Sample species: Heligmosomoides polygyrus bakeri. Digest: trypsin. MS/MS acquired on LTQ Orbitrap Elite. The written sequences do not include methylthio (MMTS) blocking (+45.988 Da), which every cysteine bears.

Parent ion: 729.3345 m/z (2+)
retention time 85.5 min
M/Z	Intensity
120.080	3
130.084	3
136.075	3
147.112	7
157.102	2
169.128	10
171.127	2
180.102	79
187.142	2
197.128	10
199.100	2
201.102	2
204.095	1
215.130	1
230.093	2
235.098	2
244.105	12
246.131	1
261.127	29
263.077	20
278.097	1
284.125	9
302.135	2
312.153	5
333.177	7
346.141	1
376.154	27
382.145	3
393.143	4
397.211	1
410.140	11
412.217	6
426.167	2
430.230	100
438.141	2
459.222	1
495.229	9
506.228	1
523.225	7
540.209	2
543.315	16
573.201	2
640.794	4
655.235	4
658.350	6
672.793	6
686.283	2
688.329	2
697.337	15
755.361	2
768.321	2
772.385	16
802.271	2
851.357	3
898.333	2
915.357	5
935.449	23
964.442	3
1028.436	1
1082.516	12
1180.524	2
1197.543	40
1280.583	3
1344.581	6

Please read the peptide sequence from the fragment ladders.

The precursor m/z of 729.3345 at charge 2+ translates to a neutral mass of 1456.654 Da.

The y series goes from the C-terminus, and its starting value is water plus a proton (19.018):
y1 147.112: +128.094 = K
y(n) 333.177: +186.065 = a gap consistent with W, or A + D, or E + G
y(n) 430.230: +97.053 = P
y(n) 543.315: +113.085 = L/I
y(n) 772.385: +229.070 = a gap consistent with D + N
y(n) 935.449: +163.064 = Y
y(n) 1082.516: +147.067 = F
y(n) 1197.543: +115.027 = D
y(n) 1344.581: +147.038 = M(+15.99)
MH+ - last y ion: 113.08 = L/I

b ions in order from the N-terminus, measured from a proton (1.007):
b2 261.127: +260.120 = a gap consistent with L/I + M(+15.99), or P + Y
b3 376.154: +115.027 = D
b4 523.225: +147.071 = F
b5 686.283: +163.058 = Y
b7 915.357: +229.074 = a gap consistent with D + N
b8 1028.436: +113.079 = L/I

Partial sequence: LM(ox)DFY(229.074 Da)LP(186.065 Da)K. I and L are not distinguished.

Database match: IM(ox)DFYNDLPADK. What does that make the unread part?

Gap 229.074 -> ND (229.070)
Gap 186.065 -> AD (186.064)
Total: 1456.654 Da calculated, 1456.654 Da from the precursor.

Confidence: almost certain, 99%
Interpreted peaks:
  120.08 imm. F
  136.08 imm. Y
  147.11 y1
  197.13 b2-CH4SO
  261.13 b2
  284.13 internal-PAD
  333.18 y3
  376.15 b3
  393.14 internal-YND
  397.21 internal-DLPA
  410.14 internal-M(ox)DF
  412.22 y4-H2O
  426.17 internal-DFY
  430.23 y4
  459.22 y8-H2O++
  495.23 a4
  506.23 internal-YNDL
  523.23 b4
  540.21 internal-DFYN
  543.32 y5
  573.20 internal-M(ox)DFY
  640.79 y11-CH4SO++
  672.79 y11++
  686.28 b5
  697.34 p-CH4SO++
  755.36 y7-NH3
  772.39 y7
  851.36 b7-CH4SO
  898.33 b7-NH3
  915.36 b7
  935.45 y8
  964.44 b8-CH4SO
  1028.44 b8
  1082.52 y9
  1180.52 y10-NH3
  1197.54 y10
  1280.58 y11-CH4SO
  1344.58 y11